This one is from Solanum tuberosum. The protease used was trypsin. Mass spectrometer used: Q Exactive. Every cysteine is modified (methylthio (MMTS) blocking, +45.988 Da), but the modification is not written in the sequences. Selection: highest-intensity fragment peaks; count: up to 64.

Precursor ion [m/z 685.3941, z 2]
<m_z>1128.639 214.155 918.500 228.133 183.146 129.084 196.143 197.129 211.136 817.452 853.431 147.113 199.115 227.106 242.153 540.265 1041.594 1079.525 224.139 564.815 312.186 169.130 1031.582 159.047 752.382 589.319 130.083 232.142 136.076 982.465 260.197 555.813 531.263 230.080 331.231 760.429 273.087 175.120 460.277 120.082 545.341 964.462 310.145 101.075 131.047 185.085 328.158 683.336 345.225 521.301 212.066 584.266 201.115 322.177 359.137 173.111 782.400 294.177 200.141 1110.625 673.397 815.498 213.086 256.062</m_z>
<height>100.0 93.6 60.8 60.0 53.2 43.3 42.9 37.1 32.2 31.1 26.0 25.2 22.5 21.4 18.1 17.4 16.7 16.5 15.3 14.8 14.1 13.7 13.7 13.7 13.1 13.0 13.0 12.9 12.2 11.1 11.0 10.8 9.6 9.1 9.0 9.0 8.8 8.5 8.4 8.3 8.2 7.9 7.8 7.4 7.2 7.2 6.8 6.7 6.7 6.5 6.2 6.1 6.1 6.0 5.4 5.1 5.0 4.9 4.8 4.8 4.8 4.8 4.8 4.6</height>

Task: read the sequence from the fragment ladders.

For the precursor at m/z 685.3941 in charge state 2+, the neutral mass is 1368.774 Da.

Series: y; read from: C-terminus; start: water plus a proton (19.018):
y1 175.120: +156.102 = R
y2 232.142: +57.022 = G
y3 345.225: +113.083 = L/I
y5 545.341: +200.116 = a gap (could be L/I + S, or T + V, in either order)
y6 673.397: +128.056 = Q
y7 760.429: +87.032 = S
y8 817.452: +57.023 = G
y9 918.500: +101.048 = T
y10 1031.582: +113.082 = L/I
y11 1128.639: +97.057 = P
From the end of the y ladder to the whole peptide (MH+): 241.14 = a gap (could be L/I + Q, in either order)

Partial sequence: [241.14]PLTGSQ[200.116]LGR. L is written for L/I.

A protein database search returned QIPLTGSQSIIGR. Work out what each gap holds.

The gap of 241.14 is QI, calculated 241.143.
The gap of 200.116 is SI, calculated 200.116.
Total: 1368.773 Da calculated, 1368.774 Da from the precursor.

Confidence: very strong
Peak annotations: 175.120 [y1], 214.155 [a2], 224.139 [b2-H2O], 232.142 [y2], 242.153 [b2], 322.177 [b3-NH3], 345.225 [y3], 545.341 [y5], 555.813 [y11-H2O 2+], 564.815 [y11 2+], 673.397 [y6], 760.429 [y7], 817.452 [y8], 918.500 [y9], 1031.582 [y10], 1110.625 [y11-H2O], 1128.639 [y11]